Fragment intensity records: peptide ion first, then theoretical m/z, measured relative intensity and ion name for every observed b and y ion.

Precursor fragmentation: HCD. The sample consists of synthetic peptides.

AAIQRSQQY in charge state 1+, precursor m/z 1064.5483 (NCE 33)
• 143.081|111 [b2+]
• 256.166|418 [b3+]
• 310.140|254 [y2+]
• 384.224|542 [b4+]
• 438.198|222 [y3+]
• 540.325|999 [b5+]
• 627.357|662 [b6+]
• 681.331|379 [y5+]
• 755.416|488 [b7+]
• 809.390|311 [y6+]
• 883.474|946 [b8+]

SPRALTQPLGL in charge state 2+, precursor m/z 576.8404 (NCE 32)
• 132.102|38 [y1+]
• 185.092|7 [b2+]
• 189.123|77 [y2+]
• 302.207|29 [y3+]
• 313.685|8 [b6++]
• 341.193|11 [b3+]
• 377.714|104 [b7++]
• 399.260|238 [y4+]
• 426.240|184 [b8++]
• 482.782|15 [b9++]
• 511.293|24 [b10++]
• 525.314|49 [b5+]
• 527.319|6 [y5+]
• 626.362|75 [b6+]
• 754.421|999 [b7+]
• 964.557|100 [b9+]
• 1021.579|52 [b10+]

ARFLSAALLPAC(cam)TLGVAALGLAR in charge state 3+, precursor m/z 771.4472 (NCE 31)
• 175.119|78 [y1+]
• 246.156|62 [y2+]
• 359.206|57 [b7++]
• 415.748|90 [b8++]
• 416.262|267 [y4+]
• 472.290|63 [b9++]
• 520.816|51 [b10++]
• 521.324|38 [y11++]
• 529.346|120 [y5+]
• 556.335|29 [b11++]
• 600.383|263 [y6+]
• 636.350|24 [b12++]
• 636.858|36 [y13++]
• 646.367|34 [b6+]
• 671.420|493 [y7+]
• 685.385|275 [y14++]
• 686.874|43 [b13++]
• 717.404|219 [b7+]
• 741.927|47 [y15++]
• 770.488|185 [y8+]
• 771.927|236 [b15++]
• 827.510|975 [y9+]
• 830.488|522 [b8+]
• 940.594|190 [y10+]
• 943.572|999 [b9+]
• 1041.641|175 [y11+]
• 1111.662|78 [b11+]
• 1201.672|107 [y12+]
• 1271.693|29 [b12+]
• 1272.709|75 [y13+]
• 1369.762|255 [y14+]

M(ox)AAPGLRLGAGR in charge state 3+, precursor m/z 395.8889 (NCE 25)
• 175.119|11 [y1+]
• 219.080|145 [b2+]
• 232.140|2 [y2+]
• 290.117|70 [b3+]
• 303.178|6 [y3+]
• 315.196|3 [y6++]
• 360.199|23 [y4+]
• 371.738|12 [y7++]
• 400.248|51 [y8++]
• 448.775|999 [y9++]
• 473.283|14 [y5+]
• 484.293|451 [y10++]
• 519.812|269 [y11++]

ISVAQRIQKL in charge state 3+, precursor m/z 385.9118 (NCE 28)
• 132.102|120 [y1+]
• 201.123|108 [b2+]
• 260.197|172 [y2+]
• 371.229|48 [b4+]
• 384.740|21 [b7++]
• 393.253|19 [y6++]
• 428.772|202 [y7++]
• 478.306|76 [y8++]
• 512.817|42 [b9++]
• 521.822|130 [y9++]
• 655.389|126 [b6+]
• 657.441|91 [y5+]
• 768.473|74 [b7+]
• 785.499|228 [y6+]
• 856.536|999 [y7+]
• 955.605|18 [y8+]

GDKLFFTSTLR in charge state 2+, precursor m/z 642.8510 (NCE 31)
• 173.056|8 [b2+]
• 175.119|53 [y1+]
• 288.203|7 [y2+]
• 301.151|80 [b3+]
• 389.251|24 [y3+]
• 414.235|303 [b4+]
• 476.283|66 [y4+]
• 556.827|102 [y9++]
• 561.303|85 [b5+]
• 577.330|193 [y5+]
• 614.340|7 [y10++]
• 708.372|28 [b6+]
• 724.399|458 [y6+]
• 809.419|8 [b7+]
• 871.467|999 [y7+]
• 984.551|459 [y8+]
• 1112.646|4 [y9+]

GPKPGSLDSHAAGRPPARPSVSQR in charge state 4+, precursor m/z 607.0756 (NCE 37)
• 155.081|201 [b2+]
• 175.119|81 [y1+]
• 283.176|61 [b3+]
• 337.185|10 [y6++]
• 380.229|16 [b4+]
• 524.283|25 [b6+]
• 529.626|18 [y15+++]
• 547.807|76 [y10++]
• 558.636|201 [y16+++]
• 596.979|34 [y17+++]
• 634.673|15 [y18+++]
• 646.342|20 [b20+++]
• 654.368|12 [y12++]
• 663.684|50 [y19+++]
• 666.344|11 [b14++]
• 673.363|54 [y6+]
• 682.691|116 [y20+++]
• 689.887|18 [y13++]
• 715.042|999 [y21+++]
• 725.405|39 [y14++]
• 752.394|34 [b8+]
• 757.740|55 [y22+++]
• 837.451|45 [y16++]
• 894.964|20 [y17++]
• 995.022|11 [y19++]
• 1023.533|13 [y20++]

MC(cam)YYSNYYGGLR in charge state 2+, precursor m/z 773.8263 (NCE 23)
• 175.119|59 [y1+]
• 288.203|13 [y2+]
• 292.078|872 [b2+]
• 345.224|50 [y3+]
• 402.246|218 [y4+]
• 455.142|464 [b3+]
• 546.759|8 [y9++]
• 565.309|285 [y5+]
• 618.205|123 [b4+]
• 628.291|52 [y10++]
• 705.237|35 [b5+]
• 708.306|270 [y11++]
• 728.373|170 [y6+]
• 819.280|35 [b6+]
• 842.416|237 [y7+]
• 929.448|735 [y8+]
• 982.343|54 [b7+]
• 1092.511|712 [y9+]
• 1145.407|26 [b8+]
• 1255.574|999 [y10+]
• 1259.450|7 [b10+]
• 1372.534|11 [b11+]
• 1415.605|80 [y11+]

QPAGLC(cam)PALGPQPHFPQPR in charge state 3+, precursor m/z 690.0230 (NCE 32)
• 226.119|160 [b2+]
• 272.172|74 [y2+]
• 391.209|38 [y6++]
• 400.230|20 [y3+]
• 439.735|357 [y7++]
• 467.261|71 [b5+]
• 497.283|561 [y4+]
• 552.291|138 [y9++]
• 580.802|375 [y10++]
• 637.344|239 [y11++]
• 644.352|348 [y5+]
• 672.862|141 [y12++]
• 721.389|999 [y13++]
• 724.345|27 [b7+]
• 781.410|147 [y6+]
• 801.404|239 [y14++]
• 878.463|907 [y7+]
• 921.975|24 [y17++]
• 947.475|274 [b18++]
• 1006.522|59 [y8+]
• 1103.574|279 [y9+]
• 1160.596|454 [y10+]
• 1273.680|101 [y11+]
• 1344.717|57 [y12+]
• 1441.770|94 [y13+]

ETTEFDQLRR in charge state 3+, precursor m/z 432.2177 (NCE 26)
• 175.119|38 [y1+]
• 222.656|4 [y3++]
• 231.098|93 [b2+]
• 286.685|209 [y4++]
• 344.198|203 [y5++]
• 417.733|999 [y6++]
• 482.254|695 [y7++]
• 532.778|880 [y8++]
• 572.363|7 [y4+]
• 583.302|117 [y9++]
• 687.390|5 [y5+]

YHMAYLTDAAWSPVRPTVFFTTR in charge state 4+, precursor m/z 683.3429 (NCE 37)
• 175.119|353 [y1+]
• 276.167|56 [y2+]
• 301.130|291 [b2+]
• 390.181|54 [b6++]
• 432.170|157 [b3+]
• 503.207|240 [b4+]
• 524.283|128 [y4+]
• 660.875|872 [y11++]
• 666.270|264 [b5+]
• 671.351|123 [y5+]
• 704.391|999 [y12++]
• 779.354|304 [b6+]
• 797.430|880 [y13++]
• 832.949|467 [y14++]
• 868.468|139 [y15++]
• 925.981|215 [y16++]
• 968.520|287 [y8+]
• 976.505|157 [y17++]
• 995.429|154 [b8+]
• 1066.466|63 [b9+]
• 1137.503|93 [b10+]

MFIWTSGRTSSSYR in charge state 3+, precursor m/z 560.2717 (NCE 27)
• 175.119|18 [y1+]
• 279.116|332 [b2+]
• 392.200|62 [b3+]
• 425.214|3 [y3+]
• 457.228|23 [y8++]
• 500.744|87 [y9++]
• 512.246|7 [y4+]
• 551.268|386 [y10++]
• 578.280|12 [b4+]
• 599.278|6 [y5+]
• 627.800|5 [b11++]
• 644.307|999 [y11++]
• 679.327|8 [b5+]
• 700.326|13 [y6+]
• 700.849|998 [y12++]
• 774.384|337 [y13++]

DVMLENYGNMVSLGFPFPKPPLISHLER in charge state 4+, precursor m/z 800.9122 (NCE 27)
• 175.119|57 [y1+]
• 215.103|566 [b2+]
• 304.162|10 [y2+]
• 321.172|20 [y5++]
• 346.143|801 [b3+]
• 377.714|11 [y6++]
• 417.246|17 [y3+]
• 429.591|23 [y11+++]
• 459.227|280 [b4+]
• 510.965|168 [y13+++]
• 531.309|271 [y9++]
• 554.305|24 [y4+]
• 559.987|84 [y14+++]
• 578.995|46 [y15+++]
• 588.270|161 [b5+]
• 595.356|25 [y10++]
• 616.689|65 [y16+++]
• 641.337|61 [y5+]
• 643.883|300 [y11++]
• 645.700|96 [y17+++]
• 678.723|65 [y18+++]
• 702.313|56 [b6+]
• 717.417|74 [y12++]
• 722.403|37 [y19+++]
• 754.421|38 [y6+]
• 765.943|998 [y13++]
• 779.424|89 [y21+++]
• 833.779|85 [y22+++]
• 839.477|171 [y14++]
• 865.376|130 [b7+]
• 867.988|760 [y15++]
• 914.807|42 [y24+++]
• 924.530|200 [y16++]
• 952.502|61 [y25+++]
• 964.557|38 [y8+]
• 966.496|15 [b26+++]
• 968.046|999 [y17++]
• 1017.580|331 [y18++]
• 1036.440|63 [b9+]
• 1061.610|176 [y9+]
• 1083.101|91 [y19++]
• 1140.122|49 [y20++]
• 1167.481|88 [b10+]
• 1250.164|35 [y22++]
• 1286.758|44 [y11+]

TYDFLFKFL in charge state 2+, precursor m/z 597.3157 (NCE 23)
• 132.102|149 [y1+]
• 265.118|407 [b2+]
• 279.170|259 [y2+]
• 380.145|380 [b3+]
• 407.265|218 [y3+]
• 458.234|17 [b7++]
• 527.214|127 [b4+]
• 531.768|46 [b8++]
• 546.792|51 [y8++]
• 554.334|341 [y4+]
• 640.298|123 [b5+]
• 667.418|251 [y5+]
• 787.366|116 [b6+]
• 814.486|272 [y6+]
• 915.461|95 [b7+]
• 929.513|999 [y7+]
• 1062.530|192 [b8+]
• 1092.576|47 [y8+]